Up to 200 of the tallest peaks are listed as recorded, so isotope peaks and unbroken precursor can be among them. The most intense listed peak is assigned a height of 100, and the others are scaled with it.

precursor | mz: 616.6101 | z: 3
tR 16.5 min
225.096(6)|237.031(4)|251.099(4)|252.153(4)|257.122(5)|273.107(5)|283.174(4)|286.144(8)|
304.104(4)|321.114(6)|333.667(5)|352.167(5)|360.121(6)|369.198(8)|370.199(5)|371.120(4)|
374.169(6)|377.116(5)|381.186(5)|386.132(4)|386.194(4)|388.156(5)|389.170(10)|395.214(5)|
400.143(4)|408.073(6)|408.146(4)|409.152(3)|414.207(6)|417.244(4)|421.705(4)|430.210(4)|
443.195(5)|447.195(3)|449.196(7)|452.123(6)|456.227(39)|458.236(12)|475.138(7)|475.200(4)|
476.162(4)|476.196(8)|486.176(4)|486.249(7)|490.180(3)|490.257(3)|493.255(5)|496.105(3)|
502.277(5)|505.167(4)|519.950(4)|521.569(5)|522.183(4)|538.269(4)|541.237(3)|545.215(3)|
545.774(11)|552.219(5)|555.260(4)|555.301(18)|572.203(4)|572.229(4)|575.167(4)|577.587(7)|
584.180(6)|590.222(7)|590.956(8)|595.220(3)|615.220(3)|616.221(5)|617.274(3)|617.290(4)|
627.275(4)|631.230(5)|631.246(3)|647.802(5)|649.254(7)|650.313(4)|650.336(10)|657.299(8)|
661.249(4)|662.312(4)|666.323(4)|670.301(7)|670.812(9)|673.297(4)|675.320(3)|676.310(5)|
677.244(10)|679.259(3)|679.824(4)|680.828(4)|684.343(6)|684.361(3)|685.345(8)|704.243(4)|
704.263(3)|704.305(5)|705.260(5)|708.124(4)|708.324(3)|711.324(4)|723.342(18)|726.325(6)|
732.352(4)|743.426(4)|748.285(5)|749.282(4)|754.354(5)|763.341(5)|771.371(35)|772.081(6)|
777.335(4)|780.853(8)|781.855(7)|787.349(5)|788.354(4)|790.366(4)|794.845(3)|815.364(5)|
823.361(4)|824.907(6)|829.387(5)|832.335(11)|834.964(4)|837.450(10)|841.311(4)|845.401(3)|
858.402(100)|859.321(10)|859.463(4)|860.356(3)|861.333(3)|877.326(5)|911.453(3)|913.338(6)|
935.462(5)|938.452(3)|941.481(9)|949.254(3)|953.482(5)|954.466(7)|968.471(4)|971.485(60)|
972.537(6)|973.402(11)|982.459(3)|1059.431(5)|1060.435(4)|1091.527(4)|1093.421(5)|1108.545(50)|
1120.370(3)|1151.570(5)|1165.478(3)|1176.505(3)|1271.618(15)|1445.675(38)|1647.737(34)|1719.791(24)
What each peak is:
mz,ion
225.096,int SH
333.667,y(6)-18^2
352.167,y(3)-17
369.198,y(3)
381.186,int VSHG
386.194,y(7)^2
456.227,y(4)
486.249,y(9)^2
490.180,b(5)
538.269,y(5)-17
545.774,y(10)-18^2
555.301,y(5)
666.323,y(6)-18
670.812,y(12)-18^2
679.824,y(12)^2
684.343,y(6)
723.342,y(13)^2
754.354,y(7)-17
771.371,y(7)
780.853,y(14)^2
815.364,y(15)-18^2
858.402,y(8)
859.321,b(8)-18
877.326,b(8)
953.482,y(9)-18
954.466,y(9)-17
971.485,y(9)
1059.431,b(10)-18
1060.435,b(10)-18 13C
1091.527,y(10)-17
1108.545,y(10)
1271.618,y(11)
1445.675,y(13)
1647.737,y(15)
Proposed peptide: EASDSSYHISSEVSHGR - 99%
Formula: C75H114N24O31; Explained intensity: 46%; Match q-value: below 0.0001; From protein: Uncharacterized protein LOC109061071 isoform X1 (LOC109061071, A0A9Q9V2W4); Observed mass: 1846.808 Da; Order not shown by the fragments: E1-A2, H15-R17

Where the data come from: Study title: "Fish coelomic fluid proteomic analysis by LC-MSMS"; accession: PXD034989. The protease here was trypsin. The mass spectrometer was timsTOF Pro.